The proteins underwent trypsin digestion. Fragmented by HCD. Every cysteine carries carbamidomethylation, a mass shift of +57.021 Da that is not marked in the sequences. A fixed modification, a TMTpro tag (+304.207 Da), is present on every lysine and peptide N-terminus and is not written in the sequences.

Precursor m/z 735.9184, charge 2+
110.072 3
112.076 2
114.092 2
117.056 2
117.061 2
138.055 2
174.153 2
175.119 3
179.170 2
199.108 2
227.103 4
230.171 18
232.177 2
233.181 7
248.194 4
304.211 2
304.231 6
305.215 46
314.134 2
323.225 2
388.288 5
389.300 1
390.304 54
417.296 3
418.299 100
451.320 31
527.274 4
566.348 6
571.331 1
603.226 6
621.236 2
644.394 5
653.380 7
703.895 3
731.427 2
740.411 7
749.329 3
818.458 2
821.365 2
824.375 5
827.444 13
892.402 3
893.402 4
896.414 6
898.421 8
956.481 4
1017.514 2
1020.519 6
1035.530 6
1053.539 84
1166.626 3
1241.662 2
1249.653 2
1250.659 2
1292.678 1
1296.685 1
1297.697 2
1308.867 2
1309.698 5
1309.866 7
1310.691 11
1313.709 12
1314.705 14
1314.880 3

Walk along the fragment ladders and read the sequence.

Neutral mass 1469.822 Da (precursor m/z 735.9184, 2+).

y ladder, read from the C-terminal end, beginning with water plus a proton (19.018):
y1 451.320: +432.302 = K(+304.21)
y2 566.348: +115.028 = D
y3 653.380: +87.032 = S
y4 740.411: +87.031 = S
y5 827.444: +87.033 = S
y6 956.481: +129.037 = E
y7 1053.539: +97.058 = P
Mass difference, last y ion to MH+: 417.29 = L/I with the terminal +304.21

b ladder (N-terminus first), start = proton (1.007):
b1 418.299: +417.292 = L/I with the terminal +304.21
b3 644.394: +226.095 = possibly E + P
b4 731.427: +87.033 = S
b5 818.458: +87.031 = S
b7 1020.519: +202.061 = possibly A + M, or D + S
What remains between the final b ion and the whole peptide (MH+, less water)? 432.30 = K(+304.21)

The match is IPESSSDK (calculated mass 1469.822 Da). Note that the steps do not separate L from I.

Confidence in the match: 99%
Marked peaks: 418.30 b1, 1053.54 y7, 390.30 a1, 305.22 tag ion, 451.32 y1, 827.44 y5, 740.41 y4, 653.38 y3, 1020.52 b7, 566.35 y2, 1035.53 y7-H2O, 603.23 int(PESSSD), 644.39 b3, 956.48 y6, 227.10 int(PE), 527.27 y7^2, 731.43 b4, 199.11 int(PE-CO), 314.13 int(PES), 818.46 b5